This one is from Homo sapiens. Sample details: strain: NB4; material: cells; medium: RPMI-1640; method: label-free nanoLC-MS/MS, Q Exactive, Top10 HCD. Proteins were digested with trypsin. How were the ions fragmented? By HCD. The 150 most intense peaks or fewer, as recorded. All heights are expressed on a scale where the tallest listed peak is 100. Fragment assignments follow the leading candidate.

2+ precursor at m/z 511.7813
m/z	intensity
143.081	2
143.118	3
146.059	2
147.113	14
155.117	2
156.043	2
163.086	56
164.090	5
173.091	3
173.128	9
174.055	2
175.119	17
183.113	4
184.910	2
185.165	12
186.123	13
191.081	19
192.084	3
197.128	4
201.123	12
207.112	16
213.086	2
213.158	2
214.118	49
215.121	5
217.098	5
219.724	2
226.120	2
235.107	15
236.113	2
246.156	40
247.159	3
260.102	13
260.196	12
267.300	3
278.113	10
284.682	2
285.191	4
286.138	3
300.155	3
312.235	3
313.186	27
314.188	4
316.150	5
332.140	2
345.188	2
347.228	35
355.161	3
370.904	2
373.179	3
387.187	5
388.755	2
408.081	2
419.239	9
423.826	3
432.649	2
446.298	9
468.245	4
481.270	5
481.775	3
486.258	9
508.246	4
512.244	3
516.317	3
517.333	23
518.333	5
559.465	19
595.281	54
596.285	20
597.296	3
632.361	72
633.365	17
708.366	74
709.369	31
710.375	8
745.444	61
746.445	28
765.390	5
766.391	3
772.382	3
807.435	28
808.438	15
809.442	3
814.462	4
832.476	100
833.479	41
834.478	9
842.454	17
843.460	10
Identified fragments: y1 (147.113), y2 (260.196), y3 (347.228), y4 (446.298), y5 (517.333), y6 (632.361), y7 (745.444), y8 (832.476), b1 (191.081), b2 (278.113), y8-H2O (814.462), b2-H2O (260.102), a1 (163.086), internal SL-CO (173.128), internal SL-H2O (183.113), internal SL (201.123), internal DAV (286.138), internal LDA (300.155), internal SLD (316.150), internal SLDA (387.187), a1 iso1 (164.090), b1 iso1 (192.084), y5 iso1 (518.333), y6 iso1 (633.365), y7 iso1 (746.445), y8 iso1 (833.479), y8 iso2 (834.478)
Best hit: [+43.0058]-FSLDAVSLK, high, 99%
Modified residues: carbamylation on the N-terminus
Residues whose order the peaks leave open: none